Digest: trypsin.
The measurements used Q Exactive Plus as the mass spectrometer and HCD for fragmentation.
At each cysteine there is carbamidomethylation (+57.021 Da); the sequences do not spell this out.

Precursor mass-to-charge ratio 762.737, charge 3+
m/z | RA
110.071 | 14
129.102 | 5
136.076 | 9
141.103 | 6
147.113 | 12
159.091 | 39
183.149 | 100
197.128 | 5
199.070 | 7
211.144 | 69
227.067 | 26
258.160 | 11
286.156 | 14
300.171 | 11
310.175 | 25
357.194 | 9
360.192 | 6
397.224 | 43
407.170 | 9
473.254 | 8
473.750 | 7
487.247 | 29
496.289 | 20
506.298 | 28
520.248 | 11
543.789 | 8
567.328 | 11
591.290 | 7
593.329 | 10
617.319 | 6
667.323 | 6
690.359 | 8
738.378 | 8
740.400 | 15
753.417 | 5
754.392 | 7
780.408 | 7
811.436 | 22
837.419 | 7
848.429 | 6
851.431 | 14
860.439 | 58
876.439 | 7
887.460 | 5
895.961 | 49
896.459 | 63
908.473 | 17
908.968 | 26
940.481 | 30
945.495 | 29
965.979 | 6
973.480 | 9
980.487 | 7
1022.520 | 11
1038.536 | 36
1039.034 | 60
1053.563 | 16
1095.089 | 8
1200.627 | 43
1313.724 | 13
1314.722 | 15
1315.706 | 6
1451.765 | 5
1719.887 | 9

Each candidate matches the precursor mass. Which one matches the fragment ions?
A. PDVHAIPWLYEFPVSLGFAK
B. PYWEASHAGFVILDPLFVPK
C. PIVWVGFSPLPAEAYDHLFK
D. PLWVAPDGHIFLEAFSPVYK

D
Counting the matched b and y ions gives 4 for A, 2 for B, 7 for C and 26 for D.

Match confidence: 99%
Peak assignments:
ion	m/z
a2	183.149
b2	211.144
y16 2+ M+1	896.459
y18 2+ M+1	1039.034
y15 2+	860.439
y16 2+	895.961
y10	1200.627
b3	397.224
imm. W	159.091
y18 2+	1038.536
y8	940.481
b9 2+	487.247
y17 2+	945.495
y4	506.298
y2	310.175
y7	811.436
b4	496.289
y9	1053.563
y6	740.400
y11 M+1	1314.722
imm. H	110.071
y15-H2O 2+	851.431
int(WV)	286.156
y11	1313.724
y1	147.113
int(WV-CO)	258.160
int(LW)	300.171
b5	567.328
int(PDGHI)	520.248
y5	593.329
imm. Y	136.076
b9	973.480
int(PDGH)	407.170
y15	1719.887
int(WVA)	357.194
b13 2+	738.378
b10 2+	543.789
y19 2+	1095.089
y13 2+	754.392
int(PDGHIF)	667.323
int(PVY)	360.192
b11 2+	617.319
int(PV)	197.128
y16-NH3 2+	887.460
y1-H2O	129.102